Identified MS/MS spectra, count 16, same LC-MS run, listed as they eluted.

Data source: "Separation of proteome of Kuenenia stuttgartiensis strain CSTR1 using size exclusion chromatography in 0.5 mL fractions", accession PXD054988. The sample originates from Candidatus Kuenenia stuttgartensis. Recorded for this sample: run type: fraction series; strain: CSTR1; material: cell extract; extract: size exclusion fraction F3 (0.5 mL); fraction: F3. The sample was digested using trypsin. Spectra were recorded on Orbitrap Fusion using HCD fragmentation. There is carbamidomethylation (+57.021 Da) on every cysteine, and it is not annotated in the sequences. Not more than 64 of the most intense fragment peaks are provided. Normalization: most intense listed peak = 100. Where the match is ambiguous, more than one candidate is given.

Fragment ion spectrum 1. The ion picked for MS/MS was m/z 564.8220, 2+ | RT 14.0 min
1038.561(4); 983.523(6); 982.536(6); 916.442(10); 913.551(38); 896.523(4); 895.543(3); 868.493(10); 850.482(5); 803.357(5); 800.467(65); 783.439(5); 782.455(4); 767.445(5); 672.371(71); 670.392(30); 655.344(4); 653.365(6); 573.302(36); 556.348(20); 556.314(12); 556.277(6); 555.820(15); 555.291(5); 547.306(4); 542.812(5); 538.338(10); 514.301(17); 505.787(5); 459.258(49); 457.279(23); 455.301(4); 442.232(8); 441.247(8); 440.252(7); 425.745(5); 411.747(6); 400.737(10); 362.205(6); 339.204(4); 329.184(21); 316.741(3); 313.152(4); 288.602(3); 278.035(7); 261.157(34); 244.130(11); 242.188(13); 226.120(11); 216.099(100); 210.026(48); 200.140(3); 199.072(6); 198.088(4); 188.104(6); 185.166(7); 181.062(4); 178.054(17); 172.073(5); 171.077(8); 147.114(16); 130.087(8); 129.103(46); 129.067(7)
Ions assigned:
- 147.114: y1
- 261.157: y2
- 362.205: y3
- 459.258: y4
- 573.302: y5
- 672.371: y6
- 800.467: y7
- 400.737: y7^2
- 913.551: y8
- 514.301: y9^2
- 216.099: b2
- 329.184: b3
- 457.279: b4
- 556.348: b5
- 670.392: b6
- 767.445: b7
- 868.493: b8
- 982.536: b9
- 129.103: y1-H2O
- 130.087: y1-NH3
- 244.130: y2-NH3
- 441.247: y4-H2O
- 442.232: y4-NH3
- 555.291: y5-H2O
- 556.277: y5-NH3
- 655.344: y6-NH3
- 782.455: y7-H2O
- 783.439: y7-NH3
- 895.543: y8-H2O
- 896.523: y8-NH3
- 505.787: y9-NH3^2
- 198.088: b2-H2O
- 199.072: b2-NH3
- 440.252: b4-NH3
- 538.338: b5-H2O
- 653.365: b6-NH3
- 850.482: b8-H2O
- 425.745: b8-H2O^2
- 188.104: a2
- 555.820: precursor-H2O^2
- 556.314: precursor-NH3^2
- 242.188: internal LK
- 313.152: internal NPT
- 455.301: internal NLKV
Best match: TNLKVNPTNK
Certainty: 99%

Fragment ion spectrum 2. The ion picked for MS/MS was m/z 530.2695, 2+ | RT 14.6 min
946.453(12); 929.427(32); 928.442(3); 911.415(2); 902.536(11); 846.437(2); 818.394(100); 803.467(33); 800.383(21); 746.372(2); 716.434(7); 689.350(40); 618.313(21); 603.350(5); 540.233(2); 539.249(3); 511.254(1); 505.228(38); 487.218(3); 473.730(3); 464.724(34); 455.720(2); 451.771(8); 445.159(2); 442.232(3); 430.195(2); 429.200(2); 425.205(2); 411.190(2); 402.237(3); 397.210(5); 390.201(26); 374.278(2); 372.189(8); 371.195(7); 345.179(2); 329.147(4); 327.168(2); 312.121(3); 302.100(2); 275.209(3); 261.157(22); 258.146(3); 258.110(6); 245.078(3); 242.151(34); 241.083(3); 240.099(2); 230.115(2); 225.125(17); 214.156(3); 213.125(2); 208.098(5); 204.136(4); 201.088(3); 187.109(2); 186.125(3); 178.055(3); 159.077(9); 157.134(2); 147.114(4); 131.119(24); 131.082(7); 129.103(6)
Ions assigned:
- 147.114: y1
- 204.136: y2
- 261.157: y3
- 390.201: y4
- 505.228: y5
- 618.313: y6
- 689.350: y7
- 345.179: y7^2
- 818.394: y8
- 946.453: y9
- 473.730: y9^2
- 242.151: b2
- 371.195: b3
- 442.232: b4
- 129.103: y1-H2O
- 186.125: y2-H2O
- 187.109: y2-NH3
- 372.189: y4-H2O
- 487.218: y5-H2O
- 800.383: y8-H2O
- 928.442: y9-H2O
- 929.427: y9-NH3
- 464.724: y9-H2O^2
- 225.125: b2-NH3
- 425.205: b4-NH3
- 214.156: a2
- 201.088: internal EA
- 230.115: internal QE-CO
- 240.099: internal QE-H2O
- 245.078: internal DE
- 258.110: internal QE
- 302.100: internal DEG
- 329.147: internal QEA
- 429.200: internal EAID
Best match: IQEAIDEGGK
Certainty: 99%
Likely co-fragmented peptide: SAVSINDVKK (2+), giving b2 159.077, b3 258.146, y2 275.209, y3 374.278, y5 603.350, y6 716.434, y7 803.467, y8 902.536

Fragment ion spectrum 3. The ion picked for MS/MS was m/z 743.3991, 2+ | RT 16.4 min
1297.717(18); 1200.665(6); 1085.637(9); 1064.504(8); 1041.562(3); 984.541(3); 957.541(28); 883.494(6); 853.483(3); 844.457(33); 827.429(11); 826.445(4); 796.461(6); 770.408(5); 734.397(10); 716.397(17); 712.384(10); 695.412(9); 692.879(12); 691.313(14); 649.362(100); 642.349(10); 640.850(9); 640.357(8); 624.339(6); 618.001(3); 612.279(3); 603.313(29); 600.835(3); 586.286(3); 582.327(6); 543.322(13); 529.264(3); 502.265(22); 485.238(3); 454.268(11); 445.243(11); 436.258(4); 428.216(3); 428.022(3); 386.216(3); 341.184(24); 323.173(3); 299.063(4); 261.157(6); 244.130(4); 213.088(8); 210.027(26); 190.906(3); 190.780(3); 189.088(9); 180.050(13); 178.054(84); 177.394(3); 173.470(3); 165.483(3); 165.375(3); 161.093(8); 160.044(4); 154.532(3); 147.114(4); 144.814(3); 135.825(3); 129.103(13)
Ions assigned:
- 147.114: y1
- 261.157: y2
- 445.243: y4
- 502.265: y5
- 603.313: y6
- 716.397: y7
- 844.457: y8
- 957.541: y9
- 1085.637: y10
- 543.322: y10^2
- 1200.665: y11
- 600.835: y11^2
- 1297.717: y12
- 649.362: y12^2
- 692.879: y13^2
- 189.088: b2
- 529.264: b5
- 642.349: b6
- 770.408: b7
- 883.494: b8
- 984.541: b9
- 1041.562: b10
- 129.103: y1-H2O
- 244.130: y2-NH3
- 428.216: y4-NH3
- 485.238: y5-NH3
- 586.286: y6-NH3
- 826.445: y8-H2O
- 827.429: y8-NH3
- 640.357: y12-H2O^2
- 640.850: y12-NH3^2
- 624.339: b6-H2O
- 161.093: a2
- 734.397: precursor-H2O^2
- 213.088: internal PD
- 341.184: internal PDK
- 454.268: internal PDKI
- 582.327: internal PDKIQ
- 695.412: internal PDKIQI
Best match: TSPDKIQITGPSNK
Certainty: 99%

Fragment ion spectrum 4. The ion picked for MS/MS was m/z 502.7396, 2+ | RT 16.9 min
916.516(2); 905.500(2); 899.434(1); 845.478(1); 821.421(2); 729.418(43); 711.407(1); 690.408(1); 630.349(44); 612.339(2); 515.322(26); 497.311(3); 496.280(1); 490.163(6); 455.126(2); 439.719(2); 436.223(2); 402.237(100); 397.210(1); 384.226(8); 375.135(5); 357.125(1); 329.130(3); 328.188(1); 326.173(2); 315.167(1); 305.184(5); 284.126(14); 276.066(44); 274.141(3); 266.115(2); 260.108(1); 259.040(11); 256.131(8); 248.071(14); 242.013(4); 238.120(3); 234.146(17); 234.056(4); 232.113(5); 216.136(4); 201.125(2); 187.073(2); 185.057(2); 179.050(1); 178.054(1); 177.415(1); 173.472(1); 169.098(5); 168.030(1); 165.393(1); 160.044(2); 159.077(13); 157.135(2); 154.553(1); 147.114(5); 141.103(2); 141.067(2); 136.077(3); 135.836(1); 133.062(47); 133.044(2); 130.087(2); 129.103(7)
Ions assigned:
- 147.114: y1
- 234.146: y2
- 305.184: y3
- 402.237: y4
- 515.322: y5
- 630.349: y6
- 729.418: y7
- 276.066: b2
- 375.135: b3
- 490.163: b4
- 129.103: y1-H2O
- 130.087: y1-NH3
- 216.136: y2-H2O
- 384.226: y4-H2O
- 497.311: y5-H2O
- 612.339: y6-H2O
- 711.407: y7-H2O
- 436.223: y8-H2O^2
- 357.125: b3-H2O
- 248.071: a2
- 141.067: internal AS-H2O
- 141.103: internal PA-CO
- 159.077: internal AS
- 169.098: internal PA
- 232.113: internal CV-CO
- 238.120: internal PAS-H2O
- 256.131: internal PAS
- 260.108: internal CV
- 326.173: internal DIP
- 328.188: internal VDI
- 397.210: internal DIPA
- 133.044: imm(C(cam))
Best match: DCVDIPASK
Certainty: 99%

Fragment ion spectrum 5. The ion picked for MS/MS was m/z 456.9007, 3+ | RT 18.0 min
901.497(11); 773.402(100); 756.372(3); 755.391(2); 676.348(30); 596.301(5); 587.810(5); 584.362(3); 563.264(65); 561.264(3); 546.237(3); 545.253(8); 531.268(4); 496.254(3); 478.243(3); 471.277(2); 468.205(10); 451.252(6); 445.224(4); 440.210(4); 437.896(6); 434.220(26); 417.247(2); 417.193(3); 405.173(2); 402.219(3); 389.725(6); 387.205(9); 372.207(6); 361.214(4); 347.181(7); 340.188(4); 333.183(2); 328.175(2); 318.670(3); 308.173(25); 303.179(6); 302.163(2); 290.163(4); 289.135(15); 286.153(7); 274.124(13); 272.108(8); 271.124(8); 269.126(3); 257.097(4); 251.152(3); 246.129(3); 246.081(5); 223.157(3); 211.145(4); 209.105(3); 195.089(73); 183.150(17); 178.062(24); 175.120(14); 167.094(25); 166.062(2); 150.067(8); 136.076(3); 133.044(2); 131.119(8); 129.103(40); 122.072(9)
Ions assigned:
- 175.120: y1
- 303.179: y2
- 434.220: y3
- 563.264: y4
- 676.348: y5
- 773.402: y6
- 387.205: y6^2
- 901.497: y7
- 451.252: y7^2
- 531.268: y8^2
- 587.810: y9^2
- 437.896: y10^3
- 195.089: b2
- 308.173: b3
- 468.205: b4
- 596.301: b5
- 347.181: b6^2
- 286.153: y2-NH3
- 417.193: y3-NH3
- 545.253: y4-H2O
- 546.237: y4-NH3
- 755.391: y6-H2O
- 756.372: y6-NH3
- 290.163: b3-H2O
- 167.094: a2
- 440.210: a4
- 183.150: internal PI-CO
- 211.145: internal PI
- 223.157: internal HL-CO
- 246.129: internal LC-CO
- 251.152: internal HL
- 274.124: internal LC
- 289.135: internal CK
- 340.188: internal PIE
- 402.219: internal LCK
- 133.044: imm(C(cam))
Best match: GHLCKPIEMQR
Certainty: 99%

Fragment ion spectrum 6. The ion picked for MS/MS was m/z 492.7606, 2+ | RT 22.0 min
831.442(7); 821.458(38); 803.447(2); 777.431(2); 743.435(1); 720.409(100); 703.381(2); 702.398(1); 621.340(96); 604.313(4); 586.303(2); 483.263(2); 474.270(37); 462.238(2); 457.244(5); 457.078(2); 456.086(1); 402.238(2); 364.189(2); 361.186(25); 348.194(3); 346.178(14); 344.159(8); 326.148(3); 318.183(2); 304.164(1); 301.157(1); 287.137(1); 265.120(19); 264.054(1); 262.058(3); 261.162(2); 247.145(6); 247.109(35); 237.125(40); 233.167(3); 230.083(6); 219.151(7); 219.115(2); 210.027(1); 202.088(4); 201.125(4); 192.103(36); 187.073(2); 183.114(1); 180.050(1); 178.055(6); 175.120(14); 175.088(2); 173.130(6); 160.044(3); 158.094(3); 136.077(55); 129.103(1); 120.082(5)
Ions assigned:
- 175.120: y1
- 304.164: y2
- 361.186: y3
- 474.270: y4
- 621.340: y5
- 720.409: y6
- 821.458: y7
- 265.120: b2
- 364.189: b3
- 158.094: y1-NH3
- 287.137: y2-NH3
- 344.159: y3-NH3
- 457.244: y4-NH3
- 604.313: y5-NH3
- 702.398: y6-H2O
- 703.381: y6-NH3
- 803.447: y7-H2O
- 247.109: b2-H2O
- 346.178: b3-H2O
- 237.125: a2
- 173.130: internal TV-CO
- 183.114: internal TV-H2O
- 187.073: internal GE
- 201.125: internal TV
- 219.151: internal VF-CO
- 233.167: internal FI-CO
- 247.145: internal VF
- 261.162: internal FI
- 318.183: internal FIG
- 348.194: internal TVF
- 120.082: imm(F)
- 136.077: imm(Y)
Best match: YTVFIGER
Certainty: 99%

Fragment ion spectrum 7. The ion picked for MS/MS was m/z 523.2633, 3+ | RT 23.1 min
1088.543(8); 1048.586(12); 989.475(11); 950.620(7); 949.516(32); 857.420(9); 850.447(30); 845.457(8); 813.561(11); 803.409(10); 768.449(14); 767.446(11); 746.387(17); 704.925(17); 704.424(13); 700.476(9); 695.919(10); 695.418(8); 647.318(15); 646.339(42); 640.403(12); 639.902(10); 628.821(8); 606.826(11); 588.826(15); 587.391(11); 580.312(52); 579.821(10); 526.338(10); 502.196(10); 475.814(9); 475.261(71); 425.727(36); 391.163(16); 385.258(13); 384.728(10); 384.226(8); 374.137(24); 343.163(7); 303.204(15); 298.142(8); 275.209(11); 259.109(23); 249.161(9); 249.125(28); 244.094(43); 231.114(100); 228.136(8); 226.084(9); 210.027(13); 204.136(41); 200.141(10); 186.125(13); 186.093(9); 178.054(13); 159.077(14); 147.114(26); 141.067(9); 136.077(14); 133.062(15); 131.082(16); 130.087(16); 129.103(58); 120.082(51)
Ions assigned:
- 147.114: y1
- 204.136: y2
- 303.204: y3
- 850.447: y7
- 425.727: y7^2
- 949.516: y8
- 475.261: y8^2
- 1048.586: y9
- 588.826: y10^2
- 646.339: y11^2
- 129.103: y1-H2O
- 130.087: y1-NH3
- 186.125: y2-H2O
- 579.821: y10-H2O^2
- 580.312: y10-NH3^2
- 259.109: b2-H2O
- 374.137: b3-H2O
- 502.196: b4-H2O
- 249.125: a2
- 200.141: internal QV-CO
- 228.136: internal QV
- 244.094: internal DQ
- 343.163: internal DQV
- 391.163: internal FDQ
- 120.082: imm(F)
Best match: EFDQVVFRDEVGK
Certainty: 99%
Likely co-fragmented peptide: GTENLTHLINVVKK (3+), giving b2 159.077, y2 275.209, y5 587.391, y6 700.476, y7 813.561, y8 950.620

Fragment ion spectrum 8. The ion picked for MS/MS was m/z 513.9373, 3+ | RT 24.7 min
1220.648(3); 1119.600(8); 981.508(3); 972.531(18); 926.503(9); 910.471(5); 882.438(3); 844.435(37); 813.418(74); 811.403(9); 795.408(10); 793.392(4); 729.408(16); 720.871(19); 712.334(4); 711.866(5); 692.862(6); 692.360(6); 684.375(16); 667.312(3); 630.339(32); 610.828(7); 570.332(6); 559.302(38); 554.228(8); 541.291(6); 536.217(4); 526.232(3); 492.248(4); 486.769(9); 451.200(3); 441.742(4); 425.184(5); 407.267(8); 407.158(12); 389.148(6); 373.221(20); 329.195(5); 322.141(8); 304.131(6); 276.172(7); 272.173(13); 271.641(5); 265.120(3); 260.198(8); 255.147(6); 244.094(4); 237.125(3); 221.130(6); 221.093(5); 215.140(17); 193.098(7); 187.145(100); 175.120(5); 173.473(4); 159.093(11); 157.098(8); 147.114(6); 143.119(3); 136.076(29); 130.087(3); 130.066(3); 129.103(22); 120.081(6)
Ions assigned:
- 175.120: y1
- 272.173: y2
- 373.221: y3
- 559.302: y4
- 630.339: y5
- 729.408: y6
- 844.435: y7
- 972.531: y8
- 486.769: y8^2
- 1119.600: y9
- 1220.648: y10
- 610.828: y10^2
- 692.360: y11^2
- 720.871: y12^2
- 157.098: b2
- 811.403: b7
- 910.471: b8
- 981.508: b9
- 255.147: y2-NH3
- 541.291: y4-H2O
- 271.641: y4-NH3^2
- 711.866: y12-H2O^2
- 793.392: b7-H2O
- 129.103: a2
- 193.098: internal GY-CO
- 221.093: internal GY
- 237.125: internal YT-CO
- 265.120: internal YT
- 276.172: internal FK
- 304.131: internal GYT-H2O
- 322.141: internal GYT
- 492.248: internal TFKD
- 120.081: imm(F)
- 136.076: imm(Y)
- 159.093: imm(W)
- 692.862: y11^2 M+1
Best match: VGYTFKDVAWTPR
Certainty: 99%
Likely co-fragmented peptide: TLENYFIK (2+), giving y1 147.114, b2 215.140, y2 260.198, y3 407.267, y4 570.332, y5 684.375, y6 813.418, y7 926.503

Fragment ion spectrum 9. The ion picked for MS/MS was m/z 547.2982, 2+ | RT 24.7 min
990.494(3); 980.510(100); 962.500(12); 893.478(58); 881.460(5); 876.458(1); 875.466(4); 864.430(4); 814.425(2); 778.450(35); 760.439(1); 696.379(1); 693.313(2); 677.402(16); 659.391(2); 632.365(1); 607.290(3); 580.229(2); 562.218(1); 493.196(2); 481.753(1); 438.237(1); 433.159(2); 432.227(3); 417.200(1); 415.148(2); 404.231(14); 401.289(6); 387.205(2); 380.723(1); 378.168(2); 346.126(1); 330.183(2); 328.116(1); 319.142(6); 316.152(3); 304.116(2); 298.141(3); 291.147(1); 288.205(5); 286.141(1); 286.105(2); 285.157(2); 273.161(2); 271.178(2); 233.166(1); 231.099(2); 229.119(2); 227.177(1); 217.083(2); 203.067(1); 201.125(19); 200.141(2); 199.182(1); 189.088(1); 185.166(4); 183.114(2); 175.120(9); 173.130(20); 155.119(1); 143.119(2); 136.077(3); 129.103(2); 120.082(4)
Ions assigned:
- 175.120: y1
- 288.205: y2
- 401.289: y3
- 677.402: y5
- 778.450: y6
- 893.478: y7
- 980.510: y8
- 201.125: b2
- 316.152: b3
- 417.200: b4
- 693.313: b6
- 271.178: y2-NH3
- 659.391: y5-H2O
- 760.439: y6-H2O
- 380.723: y6-H2O^2
- 875.466: y7-H2O
- 876.458: y7-NH3
- 438.237: y7-H2O^2
- 962.500: y8-H2O
- 481.753: y8-H2O^2
- 183.114: b2-H2O
- 298.141: b3-H2O
- 173.130: a2
- 189.088: internal DT-CO
- 199.182: internal IL-CO
- 203.067: internal SD
- 217.083: internal DT
- 227.177: internal IL
- 231.099: internal TE
- 286.105: internal SDT-H2O
- 304.116: internal SDT
- 328.116: internal DTE-H2O
- 346.126: internal DTE
- 378.168: internal TEF
- 433.159: internal SDTE
- 493.196: internal DTEF
- 120.082: imm(F)
Best match: ISDTEFILR
Certainty: 99%

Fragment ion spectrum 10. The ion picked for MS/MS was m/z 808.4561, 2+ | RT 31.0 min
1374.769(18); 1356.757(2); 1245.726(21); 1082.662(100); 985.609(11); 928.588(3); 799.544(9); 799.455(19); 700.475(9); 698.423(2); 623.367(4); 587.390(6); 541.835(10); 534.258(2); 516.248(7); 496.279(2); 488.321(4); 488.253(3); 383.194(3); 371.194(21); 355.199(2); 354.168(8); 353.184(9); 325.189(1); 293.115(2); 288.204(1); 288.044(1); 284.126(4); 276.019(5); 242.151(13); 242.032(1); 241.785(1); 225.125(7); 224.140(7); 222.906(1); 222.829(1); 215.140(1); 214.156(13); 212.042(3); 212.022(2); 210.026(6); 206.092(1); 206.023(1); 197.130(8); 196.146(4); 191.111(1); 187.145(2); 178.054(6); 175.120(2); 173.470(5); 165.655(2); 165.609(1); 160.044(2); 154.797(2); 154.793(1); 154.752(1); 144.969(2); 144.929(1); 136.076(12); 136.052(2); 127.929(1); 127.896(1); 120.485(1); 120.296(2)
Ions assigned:
- 175.120: y1
- 288.204: y2
- 488.321: y4
- 587.390: y5
- 700.475: y6
- 799.544: y7
- 928.588: y8
- 985.609: y9
- 1082.662: y10
- 541.835: y10^2
- 1245.726: y11
- 623.367: y11^2
- 1374.769: y12
- 242.151: b2
- 371.194: b3
- 534.258: b4
- 1356.757: y12-H2O
- 224.140: b2-H2O
- 225.125: b2-NH3
- 353.184: b3-H2O
- 354.168: b3-NH3
- 516.248: b4-H2O
- 214.156: a2
- 799.455: precursor-H2O^2
- 284.126: internal PGE
- 293.115: internal EY
- 383.194: internal PGEV
- 496.279: internal PGEVI
- 136.076: imm(Y)
Best match: QLEYPGEVIVTVIR
Certainty: 99%

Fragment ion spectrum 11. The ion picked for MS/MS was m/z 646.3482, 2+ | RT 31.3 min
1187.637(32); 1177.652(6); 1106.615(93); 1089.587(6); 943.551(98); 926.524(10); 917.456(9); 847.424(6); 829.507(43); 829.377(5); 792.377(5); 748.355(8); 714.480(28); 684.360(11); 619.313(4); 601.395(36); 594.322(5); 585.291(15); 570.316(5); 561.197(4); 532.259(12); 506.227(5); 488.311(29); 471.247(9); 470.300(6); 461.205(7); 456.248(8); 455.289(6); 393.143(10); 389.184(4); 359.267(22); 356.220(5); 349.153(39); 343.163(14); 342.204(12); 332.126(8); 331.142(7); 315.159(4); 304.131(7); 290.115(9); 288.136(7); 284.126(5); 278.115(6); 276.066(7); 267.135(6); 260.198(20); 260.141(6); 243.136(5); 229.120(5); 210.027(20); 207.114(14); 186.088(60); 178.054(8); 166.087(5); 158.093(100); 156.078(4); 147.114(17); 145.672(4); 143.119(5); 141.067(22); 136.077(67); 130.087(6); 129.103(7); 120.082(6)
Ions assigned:
- 147.114: y1
- 260.198: y2
- 359.267: y3
- 488.311: y4
- 601.395: y5
- 714.480: y6
- 829.507: y7
- 943.551: y8
- 1106.615: y9
- 1177.652: y10
- 186.088: b2
- 349.153: b3
- 129.103: y1-H2O
- 130.087: y1-NH3
- 470.300: y4-H2O
- 926.524: y8-NH3
- 1089.587: y9-NH3
- 331.142: b3-H2O
- 332.126: b3-NH3
- 561.197: b5-NH3
- 158.093: a2
- 229.120: internal DL
- 243.136: internal LE
- 278.115: internal YN
- 342.204: internal DLL
- 343.163: internal NDL
- 356.220: internal LLE
- 393.143: internal YND
- 455.289: internal LLEV
- 456.248: internal NDLL
- 471.247: internal DLLE
- 506.227: internal YNDL
- 136.077: imm(Y)
Best match: NAYNDLLEVLK
Certainty: 99%

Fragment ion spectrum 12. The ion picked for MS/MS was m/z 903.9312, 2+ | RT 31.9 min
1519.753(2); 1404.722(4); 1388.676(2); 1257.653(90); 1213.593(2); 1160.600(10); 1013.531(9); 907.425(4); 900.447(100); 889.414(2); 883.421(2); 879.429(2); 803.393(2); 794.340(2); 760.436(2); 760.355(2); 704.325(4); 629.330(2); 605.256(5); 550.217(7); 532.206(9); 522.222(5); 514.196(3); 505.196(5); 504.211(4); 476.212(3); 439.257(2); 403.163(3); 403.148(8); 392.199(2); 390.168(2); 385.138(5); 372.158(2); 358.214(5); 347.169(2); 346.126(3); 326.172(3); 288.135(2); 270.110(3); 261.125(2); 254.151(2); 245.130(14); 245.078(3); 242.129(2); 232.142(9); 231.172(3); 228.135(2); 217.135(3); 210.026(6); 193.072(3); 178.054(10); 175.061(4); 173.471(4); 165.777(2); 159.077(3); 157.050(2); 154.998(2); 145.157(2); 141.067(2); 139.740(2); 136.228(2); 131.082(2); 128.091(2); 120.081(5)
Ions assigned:
- 232.142: y2
- 347.169: y3
- 476.212: y4
- 605.256: y5
- 704.325: y6
- 803.393: y7
- 900.447: y8
- 1013.531: y9
- 1160.600: y10
- 1257.653: y11
- 629.330: y11^2
- 1404.722: y12
- 1519.753: y13
- 159.077: b2
- 403.148: b4
- 550.217: b5
- 794.340: b7
- 907.425: b8
- 883.421: y8-NH3
- 141.067: b2-H2O
- 270.110: b3-H2O
- 385.138: b4-H2O
- 532.206: b5-H2O
- 889.414: b8-H2O
- 131.082: a2
- 522.222: a5
- 879.429: a8
- 217.135: internal FP-CO
- 245.078: internal ED
- 245.130: internal FP
- 346.126: internal TED
- 358.214: internal PFI
- 392.199: internal FPF
- 120.081: imm(F)
Best match: GTEDFPFIPVVEEDGR
Certainty: 99%

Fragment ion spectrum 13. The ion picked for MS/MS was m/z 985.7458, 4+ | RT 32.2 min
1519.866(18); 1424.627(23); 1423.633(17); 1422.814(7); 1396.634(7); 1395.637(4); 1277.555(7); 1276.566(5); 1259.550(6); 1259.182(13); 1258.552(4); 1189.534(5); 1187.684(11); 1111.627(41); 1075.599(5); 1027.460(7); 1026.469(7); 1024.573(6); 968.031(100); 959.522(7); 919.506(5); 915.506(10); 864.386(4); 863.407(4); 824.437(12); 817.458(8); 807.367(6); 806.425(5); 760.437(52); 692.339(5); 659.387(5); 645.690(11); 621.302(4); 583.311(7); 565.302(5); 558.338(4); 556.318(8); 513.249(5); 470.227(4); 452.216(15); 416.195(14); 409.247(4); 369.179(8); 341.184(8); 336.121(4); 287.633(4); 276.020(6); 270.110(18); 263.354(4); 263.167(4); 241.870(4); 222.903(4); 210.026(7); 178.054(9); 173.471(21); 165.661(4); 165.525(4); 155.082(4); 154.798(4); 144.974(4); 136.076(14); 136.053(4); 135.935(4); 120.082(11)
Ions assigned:
- 558.338: y5
- 659.387: y6
- 915.506: y10
- 1111.627: y12
- 556.318: y12^2
- 1422.814: y15
- 1519.866: y16
- 760.437: y16^2
- 817.458: y17^2
- 919.506: y19^2
- 968.031: y20^2
- 645.690: y20^3
- 1024.573: y21^2
- 1259.182: y26^2
- 621.302: b5
- 692.339: b6
- 863.407: b8
- 1026.469: b9
- 1189.534: b10
- 1276.566: b11
- 1423.633: b12
- 959.522: y20-NH3^2
- 1258.552: b11-H2O
- 1259.550: b11-NH3
- 1395.637: a12
- 155.082: internal PG
- 270.110: internal PGD
- 369.179: internal PGDV
- 409.247: internal PPTI
- 416.195: internal PGFN
- 470.227: internal PGDVT
- 513.249: internal PGFNP
- 583.311: internal PGDVTL
- 120.082: imm(F)
- 136.076: imm(Y)
- 1396.634: a12 M+1
- 1424.627: b12 M+1
Best match: TRAEYANGYYSFPGDVTLPGFNPPTIPVGGAATGTRPK
Certainty: 90%

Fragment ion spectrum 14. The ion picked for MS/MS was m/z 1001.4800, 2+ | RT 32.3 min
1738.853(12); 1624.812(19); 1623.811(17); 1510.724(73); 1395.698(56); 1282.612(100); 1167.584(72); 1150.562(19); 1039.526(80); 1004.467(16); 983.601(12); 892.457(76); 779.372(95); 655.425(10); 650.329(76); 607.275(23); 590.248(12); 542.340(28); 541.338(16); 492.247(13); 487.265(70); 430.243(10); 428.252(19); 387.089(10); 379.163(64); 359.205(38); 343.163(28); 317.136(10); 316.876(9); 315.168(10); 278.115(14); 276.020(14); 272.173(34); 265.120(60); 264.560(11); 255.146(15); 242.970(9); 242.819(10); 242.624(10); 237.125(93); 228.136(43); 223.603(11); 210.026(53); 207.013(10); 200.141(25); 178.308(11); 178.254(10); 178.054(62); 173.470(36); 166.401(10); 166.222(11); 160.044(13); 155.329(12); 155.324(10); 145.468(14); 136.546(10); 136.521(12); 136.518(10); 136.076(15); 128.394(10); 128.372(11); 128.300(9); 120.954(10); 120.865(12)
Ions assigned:
- 272.173: y2
- 359.205: y3
- 430.243: y4
- 487.265: y5
- 650.329: y6
- 779.372: y7
- 892.457: y8
- 1039.526: y9
- 1167.584: y10
- 1282.612: y11
- 1395.698: y12
- 1510.724: y13
- 1623.811: y14
- 265.120: b2
- 379.163: b3
- 492.247: b4
- 607.275: b5
- 255.146: y2-NH3
- 1150.562: y10-NH3
- 590.248: b5-NH3
- 237.125: a2
- 200.141: internal NL-CO
- 228.136: internal NL
- 278.115: internal YN
- 343.163: internal NLD
- 136.076: imm(Y)
- 1624.812: y14 M+1
Best match: TYNLDLDQFIEYGASPR
Certainty: 99%

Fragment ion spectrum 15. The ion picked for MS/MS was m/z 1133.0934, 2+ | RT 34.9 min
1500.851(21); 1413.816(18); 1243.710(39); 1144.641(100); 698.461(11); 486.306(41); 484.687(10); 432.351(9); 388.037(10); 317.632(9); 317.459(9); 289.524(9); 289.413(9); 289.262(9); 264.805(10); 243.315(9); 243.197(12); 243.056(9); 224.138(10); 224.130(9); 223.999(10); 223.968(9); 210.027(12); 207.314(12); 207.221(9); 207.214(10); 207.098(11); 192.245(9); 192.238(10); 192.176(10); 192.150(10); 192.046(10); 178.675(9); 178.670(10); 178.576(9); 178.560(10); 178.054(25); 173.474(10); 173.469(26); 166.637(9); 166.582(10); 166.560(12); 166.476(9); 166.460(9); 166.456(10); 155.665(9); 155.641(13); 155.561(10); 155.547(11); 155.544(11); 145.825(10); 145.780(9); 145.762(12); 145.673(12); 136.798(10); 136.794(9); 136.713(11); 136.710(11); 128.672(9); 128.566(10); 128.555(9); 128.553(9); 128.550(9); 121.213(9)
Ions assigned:
- 486.306: y4
- 698.461: y6
- 1144.641: y10
- 1243.710: y11
- 1413.816: y13
- 1500.851: y14
Best match: AYNSSELSGIVPFSDVIPTLR
Certainty: 90%

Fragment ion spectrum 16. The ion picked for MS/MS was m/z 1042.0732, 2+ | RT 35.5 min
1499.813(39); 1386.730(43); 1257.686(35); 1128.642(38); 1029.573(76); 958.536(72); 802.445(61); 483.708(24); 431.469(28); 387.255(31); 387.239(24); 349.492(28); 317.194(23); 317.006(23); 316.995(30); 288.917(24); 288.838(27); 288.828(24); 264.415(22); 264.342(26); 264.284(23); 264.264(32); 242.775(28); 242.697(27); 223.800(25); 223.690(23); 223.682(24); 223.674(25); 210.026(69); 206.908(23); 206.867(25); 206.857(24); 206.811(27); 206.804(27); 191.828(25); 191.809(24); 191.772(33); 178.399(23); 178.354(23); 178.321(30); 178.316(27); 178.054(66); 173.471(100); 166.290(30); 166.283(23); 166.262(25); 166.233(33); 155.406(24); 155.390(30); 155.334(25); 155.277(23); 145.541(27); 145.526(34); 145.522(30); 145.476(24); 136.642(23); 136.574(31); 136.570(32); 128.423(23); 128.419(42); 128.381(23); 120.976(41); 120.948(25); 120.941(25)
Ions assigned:
- 802.445: y7
- 958.536: y9
- 1029.573: y10
- 1128.642: y11
- 1257.686: y12
- 1386.730: y13
- 1499.813: y14
Best match: AIGTAGLLEEVAGVGTIIQDR
Certainty: 90%